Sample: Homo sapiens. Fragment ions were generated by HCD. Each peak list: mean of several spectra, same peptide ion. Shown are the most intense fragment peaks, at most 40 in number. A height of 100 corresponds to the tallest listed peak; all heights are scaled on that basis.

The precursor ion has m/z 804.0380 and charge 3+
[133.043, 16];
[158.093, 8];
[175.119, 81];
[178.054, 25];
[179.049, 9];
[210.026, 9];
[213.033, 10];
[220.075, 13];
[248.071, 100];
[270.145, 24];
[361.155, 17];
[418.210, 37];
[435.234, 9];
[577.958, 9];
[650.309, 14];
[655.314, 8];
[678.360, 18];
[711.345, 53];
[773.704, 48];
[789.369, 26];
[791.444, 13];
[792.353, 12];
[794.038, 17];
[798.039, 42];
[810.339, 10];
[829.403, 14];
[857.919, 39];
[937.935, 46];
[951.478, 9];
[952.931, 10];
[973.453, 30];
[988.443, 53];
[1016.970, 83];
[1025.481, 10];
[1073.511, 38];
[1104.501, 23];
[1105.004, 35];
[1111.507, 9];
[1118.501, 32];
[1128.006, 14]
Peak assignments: 175.119 [y1] | 435.234 [y3] | 678.360 [y6] | 791.444 [y7] | 951.478 [y8] | 1111.507 [y9] | 711.345 [y12++] | 1025.481 [y18++] | 248.071 [b2] | 361.155 [b3] | 650.309 [b12++] | 810.339 [b14++] | 952.931 [b17++] | 988.443 [b18++] | 1118.501 [b20++] | 158.093 [y1-NH3] | 418.210 [y3-NH3] | 829.403 [y14-NH3++] | 857.919 [y15-NH3++] | 937.935 [y16-NH3++] | 973.453 [y17-NH3++] | 1016.970 [y18-NH3++] | 1073.511 [y19-NH3++] | 220.075 [a2] | 798.039 [p-H2O+++] | 133.043 [imm(C(cam))]
Peptide call: SC[+57.0215]ISAC[+57.0215]GPRPGRC[+57.0215]C[+57.0215]ITAAPYR, 0.99
PTMs: carbamidomethylation on C2, carbamidomethylation on C6, carbamidomethylation on C13 and carbamidomethylation on C14
Monoisotopic mass: 2409.0922 Da
Order taken from the database: S1-C2, S4-R9, P10-R12, T16-A17, P19-Y20